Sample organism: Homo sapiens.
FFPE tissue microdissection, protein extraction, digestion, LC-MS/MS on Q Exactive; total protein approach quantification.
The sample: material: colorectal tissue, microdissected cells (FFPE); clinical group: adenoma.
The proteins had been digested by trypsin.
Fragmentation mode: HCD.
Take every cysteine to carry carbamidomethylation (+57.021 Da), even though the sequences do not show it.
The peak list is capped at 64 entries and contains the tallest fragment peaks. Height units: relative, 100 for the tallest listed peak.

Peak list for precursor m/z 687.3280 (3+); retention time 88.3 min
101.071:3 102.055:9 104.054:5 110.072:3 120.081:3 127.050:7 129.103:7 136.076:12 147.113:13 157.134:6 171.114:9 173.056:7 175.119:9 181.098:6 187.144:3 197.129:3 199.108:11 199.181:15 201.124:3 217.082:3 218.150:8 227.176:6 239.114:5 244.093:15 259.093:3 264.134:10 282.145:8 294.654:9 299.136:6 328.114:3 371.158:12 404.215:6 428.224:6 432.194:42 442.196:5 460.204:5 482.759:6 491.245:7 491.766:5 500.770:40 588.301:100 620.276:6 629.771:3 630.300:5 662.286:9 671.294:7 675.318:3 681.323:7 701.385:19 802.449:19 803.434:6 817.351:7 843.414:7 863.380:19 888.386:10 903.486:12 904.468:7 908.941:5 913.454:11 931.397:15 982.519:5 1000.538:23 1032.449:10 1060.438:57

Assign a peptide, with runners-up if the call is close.
GDAMGRVDEEPTTLPSGEAK
Estimated confidence: 99%

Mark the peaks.
147.113 y1; 218.150 y2; 404.215 y4; 491.245 y5; 588.301 y6; 294.654 y6^2; 701.385 y7; 903.486 y9; 1000.538 y10; 500.770 y10^2; 843.414 y16^2; 908.941 y17^2; 173.056 b2; 244.093 b3; 931.397 b9; 1060.438 b10; 629.771 b12^2; 129.103 y1-18; 201.124 y2-17; 982.519 y10-18; 491.766 y10-18^2; 671.294 b13-18^2; 1032.449 a10; 681.323 p-18^3; 171.114 internal PT-28; 181.098 internal PT-18; 199.108 internal PT; 259.093 internal EE; 371.158 internal PSGE; 428.224 internal GRVD; 442.196 internal PSGEA; 102.055 immonium E; 104.054 immonium M